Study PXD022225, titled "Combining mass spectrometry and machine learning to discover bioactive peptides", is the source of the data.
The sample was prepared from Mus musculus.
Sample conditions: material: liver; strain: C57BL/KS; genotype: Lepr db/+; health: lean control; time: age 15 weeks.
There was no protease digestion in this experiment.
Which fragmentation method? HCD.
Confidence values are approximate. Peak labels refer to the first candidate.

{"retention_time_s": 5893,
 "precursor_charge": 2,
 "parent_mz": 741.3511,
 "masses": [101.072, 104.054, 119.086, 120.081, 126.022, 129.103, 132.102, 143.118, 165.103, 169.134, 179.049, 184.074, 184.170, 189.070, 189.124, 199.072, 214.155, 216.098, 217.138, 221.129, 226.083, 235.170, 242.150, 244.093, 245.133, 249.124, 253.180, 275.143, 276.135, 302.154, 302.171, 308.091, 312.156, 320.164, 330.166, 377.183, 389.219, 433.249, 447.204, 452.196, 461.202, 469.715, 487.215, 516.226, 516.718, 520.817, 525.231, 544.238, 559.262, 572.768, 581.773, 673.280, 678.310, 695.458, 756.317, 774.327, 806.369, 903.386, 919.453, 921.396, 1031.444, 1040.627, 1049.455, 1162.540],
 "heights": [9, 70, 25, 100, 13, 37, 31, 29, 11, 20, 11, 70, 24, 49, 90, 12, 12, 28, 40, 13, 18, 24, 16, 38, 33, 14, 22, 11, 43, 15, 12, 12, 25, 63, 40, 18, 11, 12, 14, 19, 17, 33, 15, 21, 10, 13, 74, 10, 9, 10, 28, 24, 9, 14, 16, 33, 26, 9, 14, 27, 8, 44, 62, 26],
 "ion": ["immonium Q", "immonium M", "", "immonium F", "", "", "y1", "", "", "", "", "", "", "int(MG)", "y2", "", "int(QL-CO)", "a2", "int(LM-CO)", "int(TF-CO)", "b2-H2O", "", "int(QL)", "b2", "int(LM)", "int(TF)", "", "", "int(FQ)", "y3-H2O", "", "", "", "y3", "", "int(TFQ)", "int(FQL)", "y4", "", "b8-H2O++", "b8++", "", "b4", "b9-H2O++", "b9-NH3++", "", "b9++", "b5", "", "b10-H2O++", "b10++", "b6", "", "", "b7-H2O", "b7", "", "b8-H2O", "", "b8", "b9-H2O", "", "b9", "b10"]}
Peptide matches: {"NEKDGETFQLMGL": "almost certain"}
Elemental formula: C63H100N16O23S | Error: +0.6 ppm | Intensity explained: 66% | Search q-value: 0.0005 | Order not fixed by the main ion series: N1-E2, K3-D4